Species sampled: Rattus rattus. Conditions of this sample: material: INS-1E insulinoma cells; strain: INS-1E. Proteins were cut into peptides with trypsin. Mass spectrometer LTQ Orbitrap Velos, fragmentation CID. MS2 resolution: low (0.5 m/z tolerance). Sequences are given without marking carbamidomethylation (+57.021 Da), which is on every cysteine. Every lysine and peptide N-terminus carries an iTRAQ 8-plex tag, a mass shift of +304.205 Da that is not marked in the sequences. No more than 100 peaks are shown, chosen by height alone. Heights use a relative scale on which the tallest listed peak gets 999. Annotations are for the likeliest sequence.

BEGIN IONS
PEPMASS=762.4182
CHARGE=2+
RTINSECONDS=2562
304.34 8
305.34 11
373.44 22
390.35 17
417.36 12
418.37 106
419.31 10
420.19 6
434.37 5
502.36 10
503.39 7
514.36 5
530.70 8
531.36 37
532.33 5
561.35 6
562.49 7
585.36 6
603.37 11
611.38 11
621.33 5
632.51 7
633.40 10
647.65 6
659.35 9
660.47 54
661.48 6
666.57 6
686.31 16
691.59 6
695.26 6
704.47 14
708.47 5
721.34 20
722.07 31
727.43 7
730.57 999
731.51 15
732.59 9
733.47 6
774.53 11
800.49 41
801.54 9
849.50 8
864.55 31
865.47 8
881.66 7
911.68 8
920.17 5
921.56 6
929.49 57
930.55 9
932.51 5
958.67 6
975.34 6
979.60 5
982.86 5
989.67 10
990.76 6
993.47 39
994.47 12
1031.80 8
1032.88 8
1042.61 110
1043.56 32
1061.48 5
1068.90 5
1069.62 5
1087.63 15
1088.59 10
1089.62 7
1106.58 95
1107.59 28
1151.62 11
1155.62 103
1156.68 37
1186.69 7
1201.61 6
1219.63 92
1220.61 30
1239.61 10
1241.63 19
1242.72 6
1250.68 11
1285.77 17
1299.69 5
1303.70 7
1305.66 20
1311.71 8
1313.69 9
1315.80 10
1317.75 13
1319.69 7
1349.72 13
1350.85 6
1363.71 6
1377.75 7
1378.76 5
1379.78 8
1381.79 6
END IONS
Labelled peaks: 373.44 (y3 +VVR), 864.55 (y7), 993.47 (y8 +E), 1106.58 (y9 +L), 418.37 (b1 +L), 531.36 (b2 +L), 660.47 (b3 +E), 419.31 (b1 iso1), 532.33 (b2 iso1), 661.48 (b3 iso1), 865.47 (y7 iso1), 994.47 (y8 iso1), 1107.59 (y9 iso1)
Candidate sequences:
1. LLENM(ox)TEVVR: 0.99
Modifications: oxidation on M5 | Monoisotopic mass: 1522.8332 Da | Precursor mass error: -7.4 ppm | Share of listed intensity explained: 17% | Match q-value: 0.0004 | Stretches of unproven order: N4-E7, V8-R10